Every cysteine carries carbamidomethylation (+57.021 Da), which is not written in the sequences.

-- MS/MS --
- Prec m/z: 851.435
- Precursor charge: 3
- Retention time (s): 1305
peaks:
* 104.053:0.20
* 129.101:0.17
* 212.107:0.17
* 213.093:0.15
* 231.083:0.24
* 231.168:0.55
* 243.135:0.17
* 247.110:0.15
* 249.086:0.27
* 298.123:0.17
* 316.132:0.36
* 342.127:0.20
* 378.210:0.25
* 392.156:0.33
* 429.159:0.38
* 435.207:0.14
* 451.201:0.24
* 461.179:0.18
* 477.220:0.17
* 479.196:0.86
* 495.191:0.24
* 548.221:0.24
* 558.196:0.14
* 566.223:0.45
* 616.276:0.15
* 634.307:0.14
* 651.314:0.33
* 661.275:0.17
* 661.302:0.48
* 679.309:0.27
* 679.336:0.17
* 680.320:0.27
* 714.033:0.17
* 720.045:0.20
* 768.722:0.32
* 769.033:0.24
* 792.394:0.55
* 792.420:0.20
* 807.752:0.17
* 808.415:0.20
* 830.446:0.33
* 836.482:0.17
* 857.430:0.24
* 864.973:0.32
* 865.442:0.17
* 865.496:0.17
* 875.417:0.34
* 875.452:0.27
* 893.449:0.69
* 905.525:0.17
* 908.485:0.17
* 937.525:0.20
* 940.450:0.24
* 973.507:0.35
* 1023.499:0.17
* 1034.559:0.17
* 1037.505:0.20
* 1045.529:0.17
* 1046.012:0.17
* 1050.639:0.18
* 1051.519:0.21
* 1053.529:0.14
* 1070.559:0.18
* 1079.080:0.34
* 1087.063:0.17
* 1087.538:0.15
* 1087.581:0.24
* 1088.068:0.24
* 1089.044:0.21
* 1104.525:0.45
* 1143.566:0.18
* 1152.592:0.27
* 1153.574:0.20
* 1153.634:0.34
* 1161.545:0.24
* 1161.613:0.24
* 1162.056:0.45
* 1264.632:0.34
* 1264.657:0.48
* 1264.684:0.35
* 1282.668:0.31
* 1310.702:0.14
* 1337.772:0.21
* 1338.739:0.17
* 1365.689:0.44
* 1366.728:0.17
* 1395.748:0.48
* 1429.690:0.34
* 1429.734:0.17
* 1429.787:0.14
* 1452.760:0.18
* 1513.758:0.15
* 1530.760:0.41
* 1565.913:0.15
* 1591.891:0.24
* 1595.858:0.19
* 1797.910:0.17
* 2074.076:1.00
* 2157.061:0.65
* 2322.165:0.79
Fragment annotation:
mz,ion
104.053,immonium M
231.168,y2
298.123,b3-H2O
316.132,b3
378.210,y3
451.201,a4
461.179,b4-H2O
479.196,b4
548.221,b5-H2O
566.223,b5
651.314,a6
661.302,b6-H2O
679.309,b6
792.394,b7
830.446,y14²⁺
864.973,b15²⁺
875.417,b8-H2O
893.449,b8
908.485,b16²⁺
1088.068,b19²⁺
1104.525,b10
1595.858,y14-CH4SO
2074.076,b18
2157.061,b19-H2O
2322.165,b20
Proposed peptide: SPMYSIITPNILRLESEETM[Oxidation]VL (very strong, 99%)
Modifications: oxidation on M20
Elemental formula: C112H186N26O37S2
Calculated mass: 2551.2914 Da
Share of listed intensity explained: 38%
Backbone bonds with an ion: 12 of 21
Protein: Complement C3 (C3, P01024)
Protein positions: 23-44
Observed mass: 2551.283 Da
Residues the ladder does not order: S1-M3, P9-N10, I11-E15, V21-L22

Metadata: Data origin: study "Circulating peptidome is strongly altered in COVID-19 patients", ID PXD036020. Sample origin: Homo sapiens. The experiment did not involve protease digestion of the sample. Measured on Q Exactive Plus.